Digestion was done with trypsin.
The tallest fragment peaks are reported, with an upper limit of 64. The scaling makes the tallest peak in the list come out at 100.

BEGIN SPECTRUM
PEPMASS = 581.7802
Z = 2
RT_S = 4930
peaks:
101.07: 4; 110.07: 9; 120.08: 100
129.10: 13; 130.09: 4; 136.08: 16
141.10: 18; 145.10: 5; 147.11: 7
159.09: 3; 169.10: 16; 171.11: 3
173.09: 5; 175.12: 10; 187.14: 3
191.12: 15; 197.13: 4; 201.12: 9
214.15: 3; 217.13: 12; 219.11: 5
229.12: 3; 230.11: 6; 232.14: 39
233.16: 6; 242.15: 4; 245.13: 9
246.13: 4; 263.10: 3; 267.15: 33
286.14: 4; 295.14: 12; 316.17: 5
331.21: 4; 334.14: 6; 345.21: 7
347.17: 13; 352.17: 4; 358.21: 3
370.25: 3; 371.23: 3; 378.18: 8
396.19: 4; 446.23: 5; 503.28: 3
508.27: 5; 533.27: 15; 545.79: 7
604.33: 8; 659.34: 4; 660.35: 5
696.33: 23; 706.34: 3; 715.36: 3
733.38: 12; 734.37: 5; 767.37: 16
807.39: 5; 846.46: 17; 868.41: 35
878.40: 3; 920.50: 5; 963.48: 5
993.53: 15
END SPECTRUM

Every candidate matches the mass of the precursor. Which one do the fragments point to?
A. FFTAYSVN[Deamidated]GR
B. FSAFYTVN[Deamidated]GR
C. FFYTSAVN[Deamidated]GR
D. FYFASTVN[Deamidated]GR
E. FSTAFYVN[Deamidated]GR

Select A (FFTAYSVN[Deamidated]GR).

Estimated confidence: 99%
Fragment assignments:
ion	m/z
y1+	175.12
y2+	232.14
y3+	347.17
y4+	446.23
y5+	533.27
y6+	696.33
y7+	767.37
y8+	868.41
b2+	295.14
b3+	396.19
b3-H2O+	378.18
a2+	267.15
int. TA-CO	145.10
int. TA	173.09
immonium F	120.08
immonium Y	136.08